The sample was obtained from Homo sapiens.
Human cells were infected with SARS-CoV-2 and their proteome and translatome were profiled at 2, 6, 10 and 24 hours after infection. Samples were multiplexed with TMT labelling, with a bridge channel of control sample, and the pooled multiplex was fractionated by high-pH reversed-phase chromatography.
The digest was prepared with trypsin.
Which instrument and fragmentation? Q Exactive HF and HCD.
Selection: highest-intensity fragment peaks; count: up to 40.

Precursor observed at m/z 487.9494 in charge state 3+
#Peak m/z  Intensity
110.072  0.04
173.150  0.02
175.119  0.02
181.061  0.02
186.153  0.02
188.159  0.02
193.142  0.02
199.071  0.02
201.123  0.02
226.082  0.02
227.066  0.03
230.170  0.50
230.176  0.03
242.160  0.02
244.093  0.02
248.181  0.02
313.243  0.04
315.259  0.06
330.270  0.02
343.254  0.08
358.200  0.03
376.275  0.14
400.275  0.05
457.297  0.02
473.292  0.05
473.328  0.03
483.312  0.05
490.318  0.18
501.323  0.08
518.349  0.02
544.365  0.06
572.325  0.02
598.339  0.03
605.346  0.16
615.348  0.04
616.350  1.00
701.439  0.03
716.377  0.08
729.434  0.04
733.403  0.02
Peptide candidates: {"(+229.16)-IGTDIQDNK(+229.16)": "99%"}
Mods: a TMT 6/10/11-plex tag on the N-terminus and a TMT 6/10/11-plex tag on K9; Calculated mass: 1460.8241 Da; Matched intensity: 83%; Cleavages seen: 8 of 8; Protein's organism: Homo sapiens; Observed mass: 1460.826 Da; Residues whose order the peaks leave open: none
Peaks accounted for: 230.170 whole tag, 244.093 int(QD), 315.259 a1, 343.254 b1, 358.200 y4-H2O++, 376.275 y1, 400.275 b2, 473.292 y2-NH3, 473.328 a3, 483.312 b3-H2O, 490.318 y2, 501.323 b3, 598.339 b4-H2O, 605.346 y3, 616.350 b4, 701.439 a5, 716.377 y4-NH3, 729.434 b5, 733.403 y4